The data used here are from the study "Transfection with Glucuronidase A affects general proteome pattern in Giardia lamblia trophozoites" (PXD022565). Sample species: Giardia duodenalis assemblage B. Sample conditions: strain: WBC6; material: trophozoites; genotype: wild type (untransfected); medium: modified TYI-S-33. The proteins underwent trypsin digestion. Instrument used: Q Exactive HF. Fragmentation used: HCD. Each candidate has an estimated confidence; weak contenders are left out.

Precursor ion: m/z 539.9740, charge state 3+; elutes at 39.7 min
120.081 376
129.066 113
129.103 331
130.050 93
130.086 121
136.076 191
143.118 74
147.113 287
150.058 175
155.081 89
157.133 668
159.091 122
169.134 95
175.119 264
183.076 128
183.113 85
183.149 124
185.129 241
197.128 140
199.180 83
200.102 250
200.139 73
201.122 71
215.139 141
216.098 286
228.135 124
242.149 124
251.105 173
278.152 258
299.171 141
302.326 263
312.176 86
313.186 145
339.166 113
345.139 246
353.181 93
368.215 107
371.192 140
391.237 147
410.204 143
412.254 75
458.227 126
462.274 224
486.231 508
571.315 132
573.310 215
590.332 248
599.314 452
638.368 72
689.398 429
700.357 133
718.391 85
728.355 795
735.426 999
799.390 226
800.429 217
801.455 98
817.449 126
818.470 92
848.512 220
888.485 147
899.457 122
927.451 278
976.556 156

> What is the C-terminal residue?
R (arginine).

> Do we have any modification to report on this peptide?
None to report.

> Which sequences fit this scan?
ALSQELQLPVNIHR
Estimated probability: 0.99
Close rivals: nothing close

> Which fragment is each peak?
a2 at 157.133, y1 at 175.119, b2 at 185.129, y2 at 312.176, internal-SQE at 345.139, internal-QEL-H2O at 353.181, y6++ at 368.215, internal-QEL at 371.192, internal-LSQE at 458.227, y5 at 638.368, y6-NH3 at 718.391, y6 at 735.426, y7 at 848.512, y8 at 976.556
Likely also present: AREELEAQVQALMK [z=3] - y1 at 147.113, y2 at 278.152, y3 at 391.237, y4 at 462.274, b4 at 486.231, y5 at 590.332, b5 at 599.314, y6 at 689.398, b6 at 728.355, b7 at 799.390, b8 at 927.451